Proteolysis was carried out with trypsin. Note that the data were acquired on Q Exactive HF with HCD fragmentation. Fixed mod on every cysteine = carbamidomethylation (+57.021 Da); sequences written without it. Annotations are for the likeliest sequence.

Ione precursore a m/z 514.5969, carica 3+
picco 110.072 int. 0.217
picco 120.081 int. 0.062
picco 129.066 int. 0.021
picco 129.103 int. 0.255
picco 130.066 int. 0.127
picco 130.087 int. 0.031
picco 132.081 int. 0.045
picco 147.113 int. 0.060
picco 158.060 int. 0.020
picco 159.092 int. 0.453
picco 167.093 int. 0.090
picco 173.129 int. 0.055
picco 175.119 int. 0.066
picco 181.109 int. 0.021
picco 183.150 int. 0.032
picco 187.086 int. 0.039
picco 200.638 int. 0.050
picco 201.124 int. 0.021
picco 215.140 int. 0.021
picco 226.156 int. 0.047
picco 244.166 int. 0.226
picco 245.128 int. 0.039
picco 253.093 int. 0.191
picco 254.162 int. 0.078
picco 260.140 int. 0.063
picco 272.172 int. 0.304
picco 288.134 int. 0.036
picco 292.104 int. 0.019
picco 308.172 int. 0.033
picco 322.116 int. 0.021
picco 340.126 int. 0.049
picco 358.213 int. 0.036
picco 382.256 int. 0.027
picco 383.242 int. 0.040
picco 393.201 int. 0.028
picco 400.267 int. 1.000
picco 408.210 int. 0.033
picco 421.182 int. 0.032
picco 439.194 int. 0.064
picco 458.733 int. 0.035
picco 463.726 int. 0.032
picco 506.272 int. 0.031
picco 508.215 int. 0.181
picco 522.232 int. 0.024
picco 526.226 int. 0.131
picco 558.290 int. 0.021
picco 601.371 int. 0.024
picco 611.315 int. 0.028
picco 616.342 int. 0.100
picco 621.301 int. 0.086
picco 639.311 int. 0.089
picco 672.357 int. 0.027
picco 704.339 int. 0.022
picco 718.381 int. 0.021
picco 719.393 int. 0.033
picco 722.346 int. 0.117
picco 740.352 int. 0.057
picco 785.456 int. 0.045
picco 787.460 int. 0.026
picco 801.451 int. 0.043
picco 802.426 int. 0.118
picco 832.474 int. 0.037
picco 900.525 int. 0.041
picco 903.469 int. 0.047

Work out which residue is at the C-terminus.
Lysine, symbol K.

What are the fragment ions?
{"H immonium": 110.072, "y1-H2O": 129.103, "y1-NH3": 130.087, "y1": 147.113, "W immonium": 159.092, "int(SL-CO)": 173.129, "y3 2+": 200.638, "int(SL)": 201.124, "int(LT)": 215.140, "b2": 253.093, "int(PR)": 254.162, "int(TW-CO)": 260.140, "int(TW)": 288.134, "b3-H2O": 322.116, "b3": 340.126, "y3-H2O": 382.256, "y3-NH3": 383.242, "y6-NH3 2+": 393.201, "y3": 400.267, "b4-H2O": 421.182, "b4": 439.194, "b8 2+": 463.726, "b5-H2O": 508.215, "b5": 526.226, "a6": 611.315, "y5": 616.342, "b6-H2O": 621.301, "b6": 639.311, "b7-H2O": 722.346, "b7": 740.352, "y6": 802.426, "y7": 903.469}

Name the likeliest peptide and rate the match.
HDSVSLTWTDPRK, high, 99%

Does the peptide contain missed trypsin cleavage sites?
1 left uncut: after R12.

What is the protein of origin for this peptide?
Titin (A0A480SN35), residues 14964 to 14976 (other genes whose proteins hold it: 19).